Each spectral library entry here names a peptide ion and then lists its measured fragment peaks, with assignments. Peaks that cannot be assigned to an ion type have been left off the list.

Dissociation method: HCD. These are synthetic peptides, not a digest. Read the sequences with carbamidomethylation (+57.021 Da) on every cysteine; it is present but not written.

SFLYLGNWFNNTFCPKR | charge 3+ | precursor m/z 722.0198
120.081 12 immonium F
136.076 13 immonium Y
159.092 9 immonium W
175.119 14 y(1)
207.113 100 a(2)
233.165 4 int FL-CO
235.108 82 b(2)
249.160 25 int LY-CO
261.160 3 int FL
277.154 18 int LY
285.155 3 int LGN
303.212 2 y(2)
330.182 4 b(3)-H2O
348.192 50 b(3)
358.150 7 int GNW
400.267 26 y(3)
424.224 2 int FLY
483.262 6 a(4)
493.244 4 b(4)-H2O
510.237 2 y(8)-NH3(2+)
511.254 11 b(4)
518.750 5 y(8)(2+)
560.298 14 y(4)
583.778 2 y(9)-NH3(2+)
592.289 10 y(9)(2+)
596.344 3 a(5)
624.337 3 b(5)
676.812 4 y(10)-NH3(2+)
685.327 17 y(10)(2+)
707.367 13 y(5)
733.341 1 y(11)-H2O(2+)
733.837 2 y(11)-NH3(2+)
742.349 12 y(11)(2+)
761.854 3 y(12)-H2O(2+)
762.348 14 y(12)-NH3(2+)
770.860 80 y(12)(2+)
808.414 11 y(6)
818.891 15 y(13)-NH3(2+)
827.402 71 y(13)(2+)
900.419 13 y(14)-NH3(2+)
908.933 67 y(14)(2+)
922.455 14 y(7)
956.470 2 y(15)-H2O(2+)
956.962 6 y(15)-NH3(2+)
965.478 34 y(15)(2+)
1019.470 5 y(8)-NH3
1036.500 27 y(8)
1166.540 3 y(9)-NH3
1183.569 25 y(9)
1369.644 5 y(10)
1540.710 4 y(12)
Confidence: secure, 99%

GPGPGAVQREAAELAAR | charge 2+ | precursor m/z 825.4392
112.087 12 immonium R-NH3
115.086 13 int AA-CO
127.087 47 a(2)
143.081 6 int AA
155.082 43 b(2)
158.093 24 y(1)-NH3
175.119 100 y(1)
185.128 7 int LA
194.092 11 b(3)-H2O
212.103 25 b(3)
226.119 28 int PGA
229.129 24 y(2)-NH3
246.156 11 y(2)
283.140 12 int GPGA
300.166 13 y(3)-NH3
309.155 10 b(4)
317.193 14 y(3)
325.189 11 int PGAV
348.166 7 b(5)-H2O
366.177 9 b(5)
380.194 6 int PGPGA
409.219 6 a(6)
413.251 6 y(4)-NH3
419.204 21 b(6)-H2O
430.276 49 y(4)
437.215 12 b(6)
518.272 12 b(7)-H2O
536.286 8 b(7)
559.323 9 y(5)
610.807 15 b(13)(2+)
630.356 14 y(6)
701.393 25 y(7)
711.376 16 y(14)-NH3(2+)
719.898 17 y(14)(2+)
788.408 6 y(16)-NH3(2+)
796.933 7 y(16)(2+)
812.427 10 y(8)-H2O
816.929 55 prec-NH3(2+)
820.432 6 b(9)
830.429 29 y(8)
969.507 15 y(9)-NH3
1003.503 6 b(11)-NH3
1097.570 24 y(10)-NH3
1196.632 20 y(11)-NH3
1203.581 8 b(13)-NH3
1220.612 31 b(13)
1267.673 9 y(12)-NH3
1324.681 8 y(13)-NH3
1376.732 13 a(15)
1404.721 7 b(15)
1421.744 6 y(14)-NH3
1422.755 7 y(14)-NH3 iso1
1447.769 26 a(16)
1475.773 7 b(16)
1476.785 8 b(16) iso1
1478.776 16 y(15)-NH3
Confidence: secure, 99%

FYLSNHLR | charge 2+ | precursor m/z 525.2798
110.071 2 immonium H
120.081 12 immonium F
136.076 11 immonium Y
175.119 10 y(1)
201.123 3 int LS
249.159 4 int YL-CO
277.154 4 int YL
283.144 71 a(2)
288.203 8 y(2)
311.139 66 b(2)
370.214 47 y(6)(2+)
424.226 11 b(3)
425.267 11 y(3)
442.748 2 y(7)-H2O(2+)
451.746 29 y(7)(2+)
511.249 3 b(4)
516.273 24 prec-H2O(2+)
516.771 45 prec-NH3(2+)
539.306 19 y(4)
625.309 2 b(5)
626.337 62 y(5)
722.401 3 y(6)-NH3
739.421 100 y(6)
762.365 5 b(6)
875.445 5 b(7)
902.482 10 y(7)
Confidence: secure, 99%

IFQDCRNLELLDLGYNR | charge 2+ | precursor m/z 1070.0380
101.071 3 immonium Q
120.081 5 immonium F
136.076 6 immonium Y
158.092 3 y(1)-NH3
175.119 17 y(1)
233.164 7 a(2)
272.135 8 y(2)-NH3
289.162 4 y(2)
389.223 4 b(3)
391.163 4 int FQD
492.225 3 y(4)-NH3
509.245 9 y(4)
588.779 4 b(9)(2+)
605.303 6 y(5)-NH3
622.330 100 y(5)
737.356 8 y(6)
809.901 5 y(13)-NH3(2+)
818.417 97 y(13)(2+)
820.384 4 b(6)
850.445 10 y(7)
931.450 3 y(15)-NH3(2+)
934.423 5 b(7)
963.524 16 y(8)
1013.480 5 y(16)(2+)
1047.498 5 b(8)
1061.030 13 prec-H2O(2+)
1061.527 32 prec-NH3(2+)
1092.574 9 y(9)
1176.542 13 b(9)
1205.642 7 y(10)
1289.630 5 b(10)
1319.692 13 y(11)
1402.695 7 b(11)
1517.745 63 b(12)
1630.825 3 b(13)
1687.831 4 b(14)
1733.827 4 y(14)-NH3
1964.934 5 b(16)
Confidence: secure, 99%

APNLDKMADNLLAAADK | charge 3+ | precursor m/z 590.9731
115.087 7 int AA-CO
129.102 61 y(1)-H2O
130.087 15 y(1)-NH3
141.102 28 a(2)
143.082 7 int AA
147.113 35 y(1)
157.133 8 int LA-CO
169.097 20 b(2)
185.129 8 int LA
199.180 13 int LL-CO
200.140 19 int NL-CO
212.103 22 int PN
227.175 7 int LL
228.134 14 int NL
244.129 12 y(2)-H2O
256.166 8 int LAA
258.110 6 int AAD
262.140 34 y(2)
283.140 11 b(3)
325.187 7 int PNL
329.147 6 int AAAD
333.176 30 y(3)
343.162 7 int NLD
396.226 6 b(4)
404.213 41 y(4)
440.216 7 int PNLD
475.251 100 y(5)
478.730 6 b(9)(2+)
511.251 7 b(5)
527.239 6 b(10)-NH3(2+)
567.292 16 y(16)(3+)
585.303 6 prec-NH3(3+)
588.335 98 y(6)
630.834 9 y(12)(2+)
688.355 19 y(13)(2+)
701.424 22 y(7)
744.886 17 y(14)(2+)
770.390 10 b(7)
793.402 10 y(15)-NH3(2+)
801.909 31 y(15)(2+)
815.457 12 y(8)
841.431 6 b(8)
930.485 12 y(9)
956.449 6 b(9)
1001.523 19 y(10)
1053.475 7 b(10)-NH3
1070.485 12 b(10)
1132.565 20 y(11)
Confidence: secure, 99%